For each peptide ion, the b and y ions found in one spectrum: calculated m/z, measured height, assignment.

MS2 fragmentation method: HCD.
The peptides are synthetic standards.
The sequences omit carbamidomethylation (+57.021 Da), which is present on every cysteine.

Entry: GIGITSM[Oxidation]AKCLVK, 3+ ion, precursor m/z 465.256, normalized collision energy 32
- 147.1128|460 y1
- 171.1128|630 b2
- 228.1343|210 b3
- 246.1812|150 y2
- 341.2183|100 b4
- 359.2653|30 y3
- 433.2354|100 y7(2+)
- 476.7513|370 y8(2+)
- 519.2960|220 y4
- 527.2752|760 y9(2+)
- 583.8172|90 y10(2+)
- 612.3279|1000 y11(2+)
- 647.3909|120 y5
- 718.4280|270 y6
- 952.4954|220 y8
- 1053.5431|240 y9

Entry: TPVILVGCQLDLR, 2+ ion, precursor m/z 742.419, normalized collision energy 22
- 175.1190|60 y1
- 199.1077|60 b2
- 288.2030|200 y2
- 298.1761|290 b3
- 403.2299|100 y3
- 411.2602|380 b4
- 516.3140|50 y4
- 524.3442|420 b5
- 537.2922|30 y9(2+)
- 593.8343|50 y10(2+)
- 623.4127|450 b6
- 643.3685|80 y11(2+)
- 644.3726|40 y5
- 680.4341|90 b7
- 691.8948|120 y12(2+)
- 804.4033|190 y6
- 840.4648|20 b8
- 861.4247|1000 y7
- 960.4931|660 y8
- 968.5234|30 b9
- 1073.5771|570 y9
- 1081.6074|70 b10
- 1186.6613|270 y10
- 1196.6344|140 b11
- 1285.7296|80 y11
- 1309.7184|40 b12

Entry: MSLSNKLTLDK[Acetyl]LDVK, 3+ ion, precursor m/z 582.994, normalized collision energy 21
- 147.1128|20 y1
- 219.0798|170 b2
- 246.1812|120 y2
- 332.1638|20 b3
- 361.2082|20 y3
- 380.2160|20 y6(2+)
- 387.7126|10 b7(2+)
- 419.1959|10 b4
- 436.7580|40 y7(2+)
- 438.2364|40 b8(2+)
- 474.2922|30 y4
- 487.2819|20 y8(2+)
- 494.7784|20 b9(2+)
- 552.2919|20 b10(2+)
- 607.8714|10 y10(2+)
- 637.3447|40 b11(2+)
- 644.3978|40 y5
- 661.3338|20 b6
- 664.8928|80 y11(2+)
- 693.8867|20 b12(2+)
- 708.4089|430 y12(2+)
- 751.4001|80 b13(2+)
- 759.4247|130 y6
- 764.9509|780 y13(2+)
- 774.4178|30 b7
- 800.9344|10 b14(2+)
- 808.4669|1000 y14(2+)
- 872.5088|70 y7
- 875.4655|40 b8
- 973.5565|50 y8
- 988.5496|10 b9
- 1086.6405|20 y9

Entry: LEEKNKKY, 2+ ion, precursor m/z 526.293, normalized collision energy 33
- 182.0812|270 y1
- 243.1339|950 b2
- 310.1761|440 y2
- 405.2294|550 y6(2+)
- 435.7558|1000 b7(2+)
- 469.7507|350 y7(2+)
- 500.2715|280 b4
- 552.3140|300 y4
- 680.4090|320 y5
- 809.4516|810 y6
- 938.4942|550 y7

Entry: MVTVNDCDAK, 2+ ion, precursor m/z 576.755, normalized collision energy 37
- 147.1128|140 y1
- 218.1499|320 y2
- 231.1162|550 b2
- 332.1638|170 b3
- 333.1768|210 y3
- 493.2075|550 y4
- 608.2344|330 y5
- 722.2774|920 y6
- 821.3458|380 y7
- 922.3935|1000 y8
- 1021.4619|130 y9

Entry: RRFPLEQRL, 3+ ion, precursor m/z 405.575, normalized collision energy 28
- 132.1019|68 y1
- 157.1084|274 b2(2+)
- 230.6426|151 b3(2+)
- 279.1690|27 b4(2+)
- 288.2030|41 y2
- 313.2095|123 b2
- 335.7110|137 b5(2+)
- 378.2242|137 y6(2+)
- 400.2323|1000 b6(2+)
- 416.2616|644 y3
- 451.7584|55 y7(2+)
- 464.2616|288 b7(2+)
- 545.3042|918 y4
- 658.3882|274 y5
- 755.4410|301 y6
- 902.5094|82 y7

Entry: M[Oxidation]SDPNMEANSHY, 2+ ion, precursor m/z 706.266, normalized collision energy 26
- 235.0747|480 b2
- 319.1401|60 y2
- 350.1017|470 b3
- 406.1721|60 y3
- 520.2150|90 y4
- 531.7191|270 y9(2+)
- 561.1973|50 b5
- 589.2325|100 y10(2+)
- 591.2521|220 y5
- 615.7293|50 b11(2+)
- 692.2379|80 b6
- 720.2947|220 y6
- 821.2804|60 b7
- 851.3352|160 y7
- 892.3175|30 b8
- 965.3782|80 y8
- 1062.4309|1000 y9
- 1093.3925|20 b10
- 1177.4579|200 y10
- 1264.4899|60 y11

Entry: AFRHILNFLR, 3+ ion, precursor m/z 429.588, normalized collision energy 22
- 175.1190|50 y1
- 218.1394|20 y3(2+)
- 219.1128|20 b2
- 256.6400|100 b4(2+)
- 275.1608|30 y4(2+)
- 288.2030|80 y2
- 313.1821|400 b5(2+)
- 331.7029|60 y5(2+)
- 369.7241|470 b6(2+)
- 375.2139|40 b3
- 388.2449|70 y6(2+)
- 426.7456|210 b7(2+)
- 435.2714|160 y3
- 456.7743|20 y7(2+)
- 500.2798|80 b8(2+)
- 512.2728|680 b4
- 534.8249|130 y8(2+)
- 549.3143|1000 y4
- 608.3591|120 y9(2+)
- 625.3569|280 b5
- 662.3984|530 y5
- 738.4410|10 b6
- 775.4825|50 y6

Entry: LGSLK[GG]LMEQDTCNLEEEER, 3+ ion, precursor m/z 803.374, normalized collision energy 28
- 171.1128|140 b2
- 175.1190|130 y1
- 258.1448|170 b3
- 304.1616|210 y2
- 371.2289|40 b4
- 433.2041|210 y3
- 459.7118|20 y7(2+)
- 493.7706|20 b8(2+)
- 539.7271|70 y8(2+)
- 557.7999|20 b9(2+)
- 562.2467|480 y4
- 590.2510|70 y9(2+)
- 613.3668|370 b5
- 615.3134|50 b10(2+)
- 665.8372|90 b11(2+)
- 691.2893|1000 y5
- 711.7937|50 y11(2+)
- 726.4509|310 b6
- 776.3150|40 y12(2+)
- 804.3734|490 y6
- 841.8353|40 y13(2+)
- 857.4913|280 b7
- 859.4160|110 b14(2+)
- 898.3773|40 y14(2+)
- 918.4163|650 y7
- 986.5339|180 b8
- 1019.4462|120 y15(2+)
- 1075.9883|30 y16(2+)
- 1078.4470|480 y8
- 1114.5925|70 b9
- 1119.5043|40 y17(2+)
- 1148.0150|90 y18(2+)
- 1179.4946|270 y9
- 1229.6195|70 b10
- 1294.5216|250 y10
- 1330.6671|50 b11
- 1422.5802|70 y11
- 1490.6978|20 b12
- 1551.6228|40 y12
- 1604.7407|20 b13
- 1682.6632|30 y13